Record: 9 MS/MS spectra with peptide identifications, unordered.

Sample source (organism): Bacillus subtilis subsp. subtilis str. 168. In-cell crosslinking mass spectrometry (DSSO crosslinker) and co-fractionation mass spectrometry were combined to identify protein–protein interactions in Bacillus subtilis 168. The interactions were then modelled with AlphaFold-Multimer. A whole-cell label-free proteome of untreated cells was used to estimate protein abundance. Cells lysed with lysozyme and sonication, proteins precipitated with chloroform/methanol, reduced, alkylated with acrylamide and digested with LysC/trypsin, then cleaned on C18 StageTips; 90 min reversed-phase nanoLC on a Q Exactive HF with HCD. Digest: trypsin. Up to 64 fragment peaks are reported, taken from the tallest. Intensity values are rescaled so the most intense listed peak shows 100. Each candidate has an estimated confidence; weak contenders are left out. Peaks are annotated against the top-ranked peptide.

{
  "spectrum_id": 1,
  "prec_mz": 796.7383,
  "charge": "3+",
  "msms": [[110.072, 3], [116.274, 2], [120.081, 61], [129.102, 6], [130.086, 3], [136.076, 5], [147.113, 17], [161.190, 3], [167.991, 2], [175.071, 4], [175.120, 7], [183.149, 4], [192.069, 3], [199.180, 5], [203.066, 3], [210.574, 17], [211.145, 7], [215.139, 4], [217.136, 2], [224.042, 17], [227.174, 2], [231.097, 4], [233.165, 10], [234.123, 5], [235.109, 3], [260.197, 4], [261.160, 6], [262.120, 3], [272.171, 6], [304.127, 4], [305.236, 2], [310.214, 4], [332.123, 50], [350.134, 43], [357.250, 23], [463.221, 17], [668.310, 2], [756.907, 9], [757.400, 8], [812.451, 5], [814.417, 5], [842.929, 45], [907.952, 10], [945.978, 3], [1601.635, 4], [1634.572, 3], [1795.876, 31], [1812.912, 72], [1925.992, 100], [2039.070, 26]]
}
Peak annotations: y17 1925.992; y16 1812.912; F immonium 120.081; b3-H2O 332.123; y15²⁺ 842.929; b3 350.134; y16-NH3 1795.876; y18 2039.070; y3 357.250; b4 463.221; y1 147.113; internal FL-CO 233.165; y13²⁺ 756.907; internal PI 211.145; y1-H2O 129.102; internal FL 261.160; y7 812.451; internal LL-CO 199.180; y14²⁺ 814.417; y2 260.197; a2 175.071; internal PI-CO 183.149; y1-NH3 130.086; internal SF 235.109; b2 203.066; internal LL 227.174
Candidate peptides:
1) DSFLLQGDTSLRQDEPQTPIK | 0.99
Matched intensity: 82% | Order not fixed by the main ion series: D1-S2, T9-D14, E15-T18

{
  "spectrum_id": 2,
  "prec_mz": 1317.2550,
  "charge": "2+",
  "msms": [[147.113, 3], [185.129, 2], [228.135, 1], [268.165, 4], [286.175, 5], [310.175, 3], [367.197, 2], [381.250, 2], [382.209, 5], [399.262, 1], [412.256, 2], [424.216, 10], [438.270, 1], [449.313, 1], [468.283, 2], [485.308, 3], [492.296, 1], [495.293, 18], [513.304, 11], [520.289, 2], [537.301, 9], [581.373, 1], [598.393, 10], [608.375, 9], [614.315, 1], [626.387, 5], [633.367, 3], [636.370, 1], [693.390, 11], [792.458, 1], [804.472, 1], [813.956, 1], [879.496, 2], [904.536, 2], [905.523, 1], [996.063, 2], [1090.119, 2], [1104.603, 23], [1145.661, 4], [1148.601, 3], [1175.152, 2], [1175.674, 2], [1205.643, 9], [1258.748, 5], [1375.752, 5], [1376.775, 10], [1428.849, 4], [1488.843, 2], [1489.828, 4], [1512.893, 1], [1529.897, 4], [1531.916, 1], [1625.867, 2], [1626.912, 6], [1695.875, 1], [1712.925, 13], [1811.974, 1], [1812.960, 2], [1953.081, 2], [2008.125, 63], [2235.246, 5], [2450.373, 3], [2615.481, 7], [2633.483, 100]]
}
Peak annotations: parent 2633.483; y20 2008.125; y11 1104.603; b6-H2O 495.293; y17 1712.925; b6 513.304; y7 693.390; y4 424.216; a7 598.393; b7-H2O 608.375; y12 1205.643; y5 537.301; b13 1258.748; y14 1375.752; y23 2235.246; b7 626.387; b3 286.175; b12 1145.661; b3-H2O 268.165; b16 1529.897; b15 1428.849; a6 485.308; y2 310.175; internal PVVSHL 633.367; y1 147.113; y9 879.496; b4-H2O 381.250; y3 367.197; y15 1488.843; y20-NH3²⁺ 996.063; b2 185.129; internal PVVSH 520.289; y8 792.458; b4 399.262; b5-H2O 438.270; internal LGG 228.135; y6 636.370; y18 1811.974
Candidate peptides:
1) ALTLGGIPVVSHLGLTPQSVGVLGGYK | 0.99
Matched intensity: 84% | Order not fixed by the main ion series: A1-L2, P8-V9, S11-H12, G14-L15, P17-Q18

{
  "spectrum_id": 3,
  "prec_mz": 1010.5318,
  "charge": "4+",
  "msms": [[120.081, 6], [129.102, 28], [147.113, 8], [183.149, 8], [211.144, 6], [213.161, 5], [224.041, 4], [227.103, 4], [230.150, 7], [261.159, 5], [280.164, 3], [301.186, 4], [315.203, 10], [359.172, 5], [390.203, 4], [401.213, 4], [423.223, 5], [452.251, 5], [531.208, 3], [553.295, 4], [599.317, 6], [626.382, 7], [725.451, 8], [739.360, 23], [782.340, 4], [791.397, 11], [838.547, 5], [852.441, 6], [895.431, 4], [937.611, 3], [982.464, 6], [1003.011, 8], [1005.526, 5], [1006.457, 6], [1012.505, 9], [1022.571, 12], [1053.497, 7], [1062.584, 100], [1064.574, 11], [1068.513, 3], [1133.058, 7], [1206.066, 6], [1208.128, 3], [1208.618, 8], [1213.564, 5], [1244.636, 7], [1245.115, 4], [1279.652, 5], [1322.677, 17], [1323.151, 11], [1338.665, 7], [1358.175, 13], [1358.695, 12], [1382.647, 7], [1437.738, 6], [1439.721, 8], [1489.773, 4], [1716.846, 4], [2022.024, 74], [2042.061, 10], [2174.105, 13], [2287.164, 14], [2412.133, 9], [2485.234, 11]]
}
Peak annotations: y10 1062.584; y1-H2O 129.102; y7 739.360; y26²⁺ 1322.677; y27²⁺ 1358.175; y20 2042.061; y1 147.113; b7 725.451; b29²⁺ 1439.721; b6 626.382; y8 852.441; F immonium 120.081; b8 838.547; y4 452.251; y5 553.295; y23²⁺ 1208.128; b9 937.611
Candidate peptides:
1) VTKPTVVLVNDGTASAAEIMAAALHESSNVPLIGETTFGK | 0.90
Matched intensity: 40% | Order not fixed by the main ion series: V1-V6, N10-T13, S15-A17, E18-M20, A21-N29, P31-L32, G34-E35, T37-G39

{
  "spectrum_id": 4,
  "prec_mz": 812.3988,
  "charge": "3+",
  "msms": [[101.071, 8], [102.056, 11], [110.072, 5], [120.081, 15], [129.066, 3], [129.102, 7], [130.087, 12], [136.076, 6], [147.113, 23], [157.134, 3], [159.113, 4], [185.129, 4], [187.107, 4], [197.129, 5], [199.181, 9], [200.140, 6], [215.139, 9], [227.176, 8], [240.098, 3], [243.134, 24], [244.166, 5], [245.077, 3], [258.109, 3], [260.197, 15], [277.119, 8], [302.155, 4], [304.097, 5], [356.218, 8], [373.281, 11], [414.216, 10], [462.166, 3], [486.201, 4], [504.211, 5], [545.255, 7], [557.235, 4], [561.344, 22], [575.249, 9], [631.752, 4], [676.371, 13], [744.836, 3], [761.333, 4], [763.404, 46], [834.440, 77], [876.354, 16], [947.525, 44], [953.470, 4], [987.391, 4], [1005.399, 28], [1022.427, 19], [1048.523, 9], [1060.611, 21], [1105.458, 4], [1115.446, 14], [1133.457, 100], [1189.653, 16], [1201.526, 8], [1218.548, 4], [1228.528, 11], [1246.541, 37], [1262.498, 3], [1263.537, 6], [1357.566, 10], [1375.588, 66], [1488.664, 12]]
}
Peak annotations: b9 1133.457; y8 834.440; b11 1375.588; y7 763.404; y9 947.525; b10 1246.541; b8 1005.399; internal LE 243.134; y1 147.113; y5 561.344; y10 1060.611; b7 876.354; y11 1189.653; y2 260.197; b9-H2O 1115.446; y6 676.371; y1-NH3 130.087; b12 1488.664; y3 373.281; E immonium 102.056; b10-H2O 1228.528; b3 414.216; b11-H2O 1357.566; internal LE-CO 215.139; internal LL-CO 199.181; Q immonium 101.071; internal LEL 356.218; internal LL 227.176; b4 545.255; y1-H2O 129.102; Y immonium 136.076; internal DGM 304.097; H immonium 110.072; a9 1105.458; b6 761.333; internal GML 302.155; a10 1218.548; internal LA 185.129; b8-H2O 987.391; b12²⁺ 744.836; internal LA-CO 157.134; internal EQ 258.109; internal ED 245.077; internal EQ-H2O 240.098
Candidate peptides:
1) LYHMSEDEQLELLASDGMLIK | 0.99
Matched intensity: 85% | Order not fixed by the main ion series: L1-H3, S5-E6, G17-M18

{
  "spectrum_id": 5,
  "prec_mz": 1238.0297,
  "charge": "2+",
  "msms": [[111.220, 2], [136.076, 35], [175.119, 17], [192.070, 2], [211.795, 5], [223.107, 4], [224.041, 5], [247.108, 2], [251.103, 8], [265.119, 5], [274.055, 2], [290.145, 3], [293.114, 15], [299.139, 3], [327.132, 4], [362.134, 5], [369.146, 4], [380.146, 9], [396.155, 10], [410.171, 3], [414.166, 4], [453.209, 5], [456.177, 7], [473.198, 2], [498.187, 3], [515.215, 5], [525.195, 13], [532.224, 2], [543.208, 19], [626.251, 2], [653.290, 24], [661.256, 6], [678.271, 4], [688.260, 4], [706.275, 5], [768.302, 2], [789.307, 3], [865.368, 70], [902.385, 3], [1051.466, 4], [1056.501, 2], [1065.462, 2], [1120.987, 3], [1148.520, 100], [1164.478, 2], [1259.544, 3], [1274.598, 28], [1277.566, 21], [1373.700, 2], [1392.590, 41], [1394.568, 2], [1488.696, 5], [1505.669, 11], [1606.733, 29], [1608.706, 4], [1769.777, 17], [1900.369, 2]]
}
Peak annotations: y10 1148.520; y7 865.368; y12 1392.590; Y immonium 136.076; y14 1606.733; y5 653.290; y11 1277.566; b4 543.208; y15 1769.777; y1 175.119; internal YE 293.114; b4-H2O 525.195; y13 1505.669; b3-H2O 396.155; internal SYE 380.146; b2 251.103; internal YEY 456.177; internal YT 265.119; y3 453.209; internal SYE-H2O 362.134; a4 515.215; b5 706.275; a2 223.107; b5-H2O 688.260; b3 414.166; y9 1051.466; internal YY 327.132; y2 290.145; y11-H2O 1259.544; internal YY-CO 299.139; b8-H2O 1065.462; internal YT-H2O 247.108
Candidate peptides:
1) YSYEYYTLDEPSVPDAEYDR | 0.99
Matched intensity: 84% | Order not fixed by the main ion series: Y1-S2, S12-V13, P14-D15, A16-E17

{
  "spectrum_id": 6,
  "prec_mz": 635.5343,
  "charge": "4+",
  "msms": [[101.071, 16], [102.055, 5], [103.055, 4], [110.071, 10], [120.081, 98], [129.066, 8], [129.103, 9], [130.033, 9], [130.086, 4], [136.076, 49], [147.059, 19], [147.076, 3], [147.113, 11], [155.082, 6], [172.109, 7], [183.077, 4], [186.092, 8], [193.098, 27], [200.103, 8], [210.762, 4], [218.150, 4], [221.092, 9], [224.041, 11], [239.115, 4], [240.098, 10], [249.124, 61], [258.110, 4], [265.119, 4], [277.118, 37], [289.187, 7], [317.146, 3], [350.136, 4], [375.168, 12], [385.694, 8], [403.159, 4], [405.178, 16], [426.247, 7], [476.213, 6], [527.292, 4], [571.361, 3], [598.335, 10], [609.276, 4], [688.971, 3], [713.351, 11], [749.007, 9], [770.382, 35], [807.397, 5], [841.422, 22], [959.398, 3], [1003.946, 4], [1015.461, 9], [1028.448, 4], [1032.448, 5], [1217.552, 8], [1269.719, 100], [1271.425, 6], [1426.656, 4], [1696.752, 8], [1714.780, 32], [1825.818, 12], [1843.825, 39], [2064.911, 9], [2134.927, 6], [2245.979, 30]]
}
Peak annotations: F immonium 120.081; a2 249.124; Y immonium 136.076; y18 1843.825; b2 277.118; y8 770.382; y17 1714.780; y22-NH3 2245.979; internal GY-CO 193.098; y9 841.422; b3 405.178; Q immonium 101.071; y18-H2O 1825.818; y7 713.351; y1 147.113; internal EQ-H2O 240.098; y6 598.335; H immonium 110.071; internal GY 221.092; y10 1015.461; y1-H2O 129.103; y17-H2O 1696.752; y8²⁺ 385.694; internal QA 200.103; y12 1217.552; internal AG 129.066; internal QA-CO 172.109; y3 289.187; y4 426.247; y21 2134.927; b4 476.213; y20²⁺ 1032.448; E immonium 102.055; y5 527.292; y12²⁺ 609.276; internal GYE 350.136; internal EQ 258.110; y2 218.150; y1-NH3 130.086; y19²⁺ 1003.946; internal TH 239.115
Candidate peptides:
1) FEQAGYETSTHATTC[+71.0371]AGDATHAAK | 0.90

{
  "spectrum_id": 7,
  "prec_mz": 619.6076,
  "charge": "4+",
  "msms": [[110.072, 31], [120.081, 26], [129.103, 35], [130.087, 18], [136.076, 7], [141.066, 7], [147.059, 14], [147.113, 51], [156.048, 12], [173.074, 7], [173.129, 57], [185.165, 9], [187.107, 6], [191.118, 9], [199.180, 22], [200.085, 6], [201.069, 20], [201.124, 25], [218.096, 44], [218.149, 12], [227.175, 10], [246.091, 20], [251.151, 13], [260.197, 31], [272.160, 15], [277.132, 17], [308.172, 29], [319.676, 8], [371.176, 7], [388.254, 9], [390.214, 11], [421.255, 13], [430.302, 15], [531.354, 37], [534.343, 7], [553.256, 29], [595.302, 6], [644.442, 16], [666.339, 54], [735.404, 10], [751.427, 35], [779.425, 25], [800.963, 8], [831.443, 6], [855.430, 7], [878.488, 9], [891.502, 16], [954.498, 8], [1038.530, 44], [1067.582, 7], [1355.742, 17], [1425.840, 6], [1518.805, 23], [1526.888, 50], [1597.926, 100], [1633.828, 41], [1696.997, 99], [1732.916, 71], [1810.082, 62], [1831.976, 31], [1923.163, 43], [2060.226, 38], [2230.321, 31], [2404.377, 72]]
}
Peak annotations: y15 1597.926; y16 1696.997; y22 2404.377; b16 1732.916; y17 1810.082; b6 666.339; y1 147.113; y14 1526.888; a2 218.096; y18 1923.163; y19 2060.226; y5 531.354; y1-H2O 129.103; a7 751.427; y21 2230.321; y2 260.197; b17 1831.976; H immonium 110.072; internal GIH 308.172; b5 553.256; b7 779.425; b14 1518.805; internal LL-CO 199.180; b2 246.091; y1-NH3 130.087; b5²⁺ 277.132; y6 644.442; internal VAT 272.160; y4 430.302; y8-NH3²⁺ 421.255; internal IH 251.151; b7²⁺ 390.214; internal LL 227.175; b8 878.488; y13 1425.840; internal SV 187.107
Candidate peptides:
1) AC[+71.0371]GIHLLVATQRPSVDVITGLIK | 0.90

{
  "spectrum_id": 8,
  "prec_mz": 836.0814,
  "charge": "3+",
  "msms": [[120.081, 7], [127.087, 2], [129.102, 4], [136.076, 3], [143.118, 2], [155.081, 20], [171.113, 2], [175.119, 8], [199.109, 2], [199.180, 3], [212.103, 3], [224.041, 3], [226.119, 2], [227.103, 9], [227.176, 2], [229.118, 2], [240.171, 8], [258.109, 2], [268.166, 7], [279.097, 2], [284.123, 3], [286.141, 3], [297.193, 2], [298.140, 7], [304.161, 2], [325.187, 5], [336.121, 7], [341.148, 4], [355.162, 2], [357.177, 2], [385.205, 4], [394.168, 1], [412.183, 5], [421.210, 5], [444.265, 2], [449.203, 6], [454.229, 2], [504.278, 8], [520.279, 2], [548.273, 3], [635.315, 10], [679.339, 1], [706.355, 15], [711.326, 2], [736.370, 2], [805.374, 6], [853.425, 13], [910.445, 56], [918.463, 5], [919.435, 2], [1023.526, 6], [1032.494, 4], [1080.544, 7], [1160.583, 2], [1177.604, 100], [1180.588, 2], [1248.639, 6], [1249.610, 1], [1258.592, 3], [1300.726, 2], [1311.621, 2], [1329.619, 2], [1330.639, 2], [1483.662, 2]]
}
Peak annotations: y11 1177.604; y8 910.445; internal GP 155.081; y6 706.355; y7 853.425; y5 635.315; internal PE 227.103; y1 175.119; y4 504.278; y10 1080.544; internal PEA 298.140; internal PGI 268.166; F immonium 120.081; b3 336.121; y9 1023.526; y12 1248.639; b7 805.374; b4 449.203; a4 421.210; internal IGGP 325.187; b8 918.463; internal GGPE 341.148; internal DGLV 385.205; b10 1032.494; Y immonium 136.076; internal GPE 284.123; internal DGL 286.141; b12 1258.592; b5 548.273; internal GGP 212.103; internal APG 226.119; a5 520.279; b2 279.097; internal GL 171.113; internal VE 229.118; internal GPEA 355.162; internal EQ 258.109; y2 304.161; internal GP-CO 127.087; b13 1329.619; internal PE-CO 199.109; b13-H2O 1311.621; y11-NH3 1160.583; internal GL-CO 143.118; internal VEQ 357.177
Candidate peptides:
1) YDGLVEQIGGPEAPGIGFAMSIER | 0.99
Matched intensity: 89% | Order not fixed by the main ion series: Y1-D2, E6-Q7, P11-E12, S21-I22

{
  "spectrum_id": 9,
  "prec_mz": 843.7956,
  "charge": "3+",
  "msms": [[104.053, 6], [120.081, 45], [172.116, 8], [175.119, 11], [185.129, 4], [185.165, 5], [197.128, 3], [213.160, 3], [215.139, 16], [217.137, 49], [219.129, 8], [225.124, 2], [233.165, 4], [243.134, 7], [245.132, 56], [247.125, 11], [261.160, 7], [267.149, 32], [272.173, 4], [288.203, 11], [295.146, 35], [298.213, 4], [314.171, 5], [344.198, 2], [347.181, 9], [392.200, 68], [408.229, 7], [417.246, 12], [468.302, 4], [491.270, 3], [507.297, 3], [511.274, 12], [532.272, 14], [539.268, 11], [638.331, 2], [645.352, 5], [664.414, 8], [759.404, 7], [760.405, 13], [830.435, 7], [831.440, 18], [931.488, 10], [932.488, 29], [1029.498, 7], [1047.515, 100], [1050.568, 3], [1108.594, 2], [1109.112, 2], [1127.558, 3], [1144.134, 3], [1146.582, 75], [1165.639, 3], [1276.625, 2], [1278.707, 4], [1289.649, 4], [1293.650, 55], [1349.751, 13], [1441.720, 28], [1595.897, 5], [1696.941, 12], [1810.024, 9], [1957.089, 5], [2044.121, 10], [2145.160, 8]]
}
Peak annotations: F immonium 120.081; a2 215.139; y13 1349.751; y16 1696.941; y1 175.119; y19 2044.121; y17 1810.024; y20 2145.160; y6 664.414; b2 243.134; y15 1595.897; b3 314.171; y18 1957.089; y12 1278.707; y2 272.173; y22²⁺ 1144.134; y11 1165.639; y21²⁺ 1108.594; b2-H2O 225.124
Candidate peptides:
1) ELAATSFLTFVALDSNGKPVPVPR | 0.99
Matched intensity: 19% | Order not fixed by the main ion series: E1-L2, F10-V11, D14-K18, P19-V22